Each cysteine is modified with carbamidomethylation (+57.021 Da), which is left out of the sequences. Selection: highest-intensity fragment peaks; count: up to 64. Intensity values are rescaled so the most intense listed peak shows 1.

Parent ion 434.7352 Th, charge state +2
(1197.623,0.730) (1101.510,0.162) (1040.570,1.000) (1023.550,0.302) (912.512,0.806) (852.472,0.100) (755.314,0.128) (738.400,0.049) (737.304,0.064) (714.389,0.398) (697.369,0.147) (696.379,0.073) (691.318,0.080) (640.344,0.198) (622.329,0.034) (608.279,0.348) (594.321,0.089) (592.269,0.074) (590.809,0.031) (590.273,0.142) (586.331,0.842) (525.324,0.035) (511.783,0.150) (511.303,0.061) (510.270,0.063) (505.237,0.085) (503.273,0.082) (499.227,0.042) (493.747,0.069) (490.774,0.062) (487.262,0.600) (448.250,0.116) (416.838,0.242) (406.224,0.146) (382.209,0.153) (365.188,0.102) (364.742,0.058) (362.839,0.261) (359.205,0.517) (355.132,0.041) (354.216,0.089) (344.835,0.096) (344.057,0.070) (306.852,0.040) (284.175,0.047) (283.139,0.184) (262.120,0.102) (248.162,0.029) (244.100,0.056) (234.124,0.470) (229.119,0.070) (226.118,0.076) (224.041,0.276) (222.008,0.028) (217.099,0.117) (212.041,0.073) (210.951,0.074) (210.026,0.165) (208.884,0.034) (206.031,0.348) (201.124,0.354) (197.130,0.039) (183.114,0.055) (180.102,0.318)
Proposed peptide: GPQVQPSR
Match confidence: 0.99
Runners-up: n/a
PTMs: none; Monoisotopic mass: 867.4563 Da; Error: -0.5 ppm; Matched intensity: 27%; Bonds covered: 5 of 7; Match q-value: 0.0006; Protein: Probable dolichyl-phosphate-mannose--protein mannosyltransferase 7 (PMT7, Q06644); Protein positions: 284-291; Stretches of unproven order: P6-R8
Ions assigned:
- 586.331: y5
- 487.262: y4
- 359.205: y3
- 714.389: y6
- 283.139: b3
- 382.209: b4
- 697.369: y6-NH3
- 406.224: y7(2+)
- 354.216: a4
- 696.379: y6-H2O
- 510.270: b5

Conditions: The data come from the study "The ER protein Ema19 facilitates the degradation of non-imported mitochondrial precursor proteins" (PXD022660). Species listed for the study: Chlamydomonas reinhardtii and Saccharomyces cerevisiae. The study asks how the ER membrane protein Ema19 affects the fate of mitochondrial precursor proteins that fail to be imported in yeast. Conditions of this sample: material: cell lysate; medium: full medium with 2% glucose; extract: GFP-Trap co-immunoprecipitation, on-bead tryptic digest. Protease: trypsin. Which instrument? Q Exactive HF. Processing: isotope clusters collapsed and converted to charge 1; other peaks left as measured.